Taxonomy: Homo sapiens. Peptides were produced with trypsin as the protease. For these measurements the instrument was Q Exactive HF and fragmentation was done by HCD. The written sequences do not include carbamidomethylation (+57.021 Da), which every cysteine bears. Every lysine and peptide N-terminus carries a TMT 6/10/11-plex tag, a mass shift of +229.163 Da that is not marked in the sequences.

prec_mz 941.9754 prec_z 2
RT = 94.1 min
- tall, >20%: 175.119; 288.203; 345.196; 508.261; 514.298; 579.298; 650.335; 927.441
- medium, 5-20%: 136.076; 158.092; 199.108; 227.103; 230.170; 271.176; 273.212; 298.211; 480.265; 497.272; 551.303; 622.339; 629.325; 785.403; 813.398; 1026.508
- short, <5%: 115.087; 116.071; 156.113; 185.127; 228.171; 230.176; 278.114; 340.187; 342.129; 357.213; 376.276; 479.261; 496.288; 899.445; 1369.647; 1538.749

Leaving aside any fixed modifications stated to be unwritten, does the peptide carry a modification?
The answer is no.

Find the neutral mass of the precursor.
The calculation (m/z − 1.00728) × 2 returns 1881.936 Da.

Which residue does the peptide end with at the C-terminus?
Arginine, R.

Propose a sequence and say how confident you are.
DYAAYNVLDDPELR
Chance of being right: 99%

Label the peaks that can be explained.
136.08	imm Y
158.09	y1-NH3
175.12	y1
199.11	internal PE-CO
227.10	internal PE
230.17	tag ion
271.18	y2-NH3
278.11	internal YN
288.20	y2
340.19	internal PEL
342.13	internal DPE
345.20	b1
480.27	a2
496.29	y4-H2O
497.27	y4-NH3
508.26	b2
514.30	y4
551.30	a3
579.30	b3
622.34	a4
629.33	y5
650.34	b4
785.40	a5
813.40	b5
899.45	a6
927.44	b6
1026.51	b7
1369.65	b10
1538.75	y13